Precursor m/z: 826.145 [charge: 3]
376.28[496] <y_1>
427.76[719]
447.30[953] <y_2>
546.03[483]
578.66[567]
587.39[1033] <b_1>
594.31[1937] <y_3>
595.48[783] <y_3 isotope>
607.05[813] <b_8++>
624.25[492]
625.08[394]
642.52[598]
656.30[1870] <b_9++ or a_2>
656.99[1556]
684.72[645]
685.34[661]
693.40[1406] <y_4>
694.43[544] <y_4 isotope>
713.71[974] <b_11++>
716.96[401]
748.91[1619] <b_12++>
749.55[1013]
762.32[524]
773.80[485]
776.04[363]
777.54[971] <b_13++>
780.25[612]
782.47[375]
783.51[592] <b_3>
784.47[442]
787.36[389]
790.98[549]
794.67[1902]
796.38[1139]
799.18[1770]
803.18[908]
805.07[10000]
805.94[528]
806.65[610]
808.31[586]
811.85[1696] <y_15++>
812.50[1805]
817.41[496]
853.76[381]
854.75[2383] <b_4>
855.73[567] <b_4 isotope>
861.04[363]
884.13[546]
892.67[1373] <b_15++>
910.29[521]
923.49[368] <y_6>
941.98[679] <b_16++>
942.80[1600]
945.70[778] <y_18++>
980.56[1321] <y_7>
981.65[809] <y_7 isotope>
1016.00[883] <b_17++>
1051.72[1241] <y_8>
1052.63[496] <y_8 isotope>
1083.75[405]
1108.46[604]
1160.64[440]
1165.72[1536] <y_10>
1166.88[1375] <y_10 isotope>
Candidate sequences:
1. (tmt)-K(tmt)PVAPGM(ox)GVGGAGTEVFAK(tmt): 99%
PTMs: a TMT 6/10/11-plex tag on the N-terminus, a TMT 6/10/11-plex tag on K1, oxidation on M7 and a TMT 6/10/11-plex tag on K19; Molecular formula: C103[13C]12H189N24[15N]3O30S; Share of listed intensity explained: 45%; Backbone bonds with an ion: 12 of 18; Source protein: protein-tyrosine-phosphatase (PAPYR_2310, A0ABQ8UQ43); Location: 482-500; Organism: Paratrimastix pyriformis; Precursor neutral mass: 2475.413 Da

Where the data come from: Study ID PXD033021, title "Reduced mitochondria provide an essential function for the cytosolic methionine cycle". organism=Paratrimastix pyriformis. Sample conditions: material: cells; tmt channels: differential centrifugation subcellular fractions (LOPIT). For digestion, trypsin was used. Fragmentation by CID; spectra measured on Orbitrap Fusion. Low-resolution MS/MS; allow 0.5 m/z on fragment masses.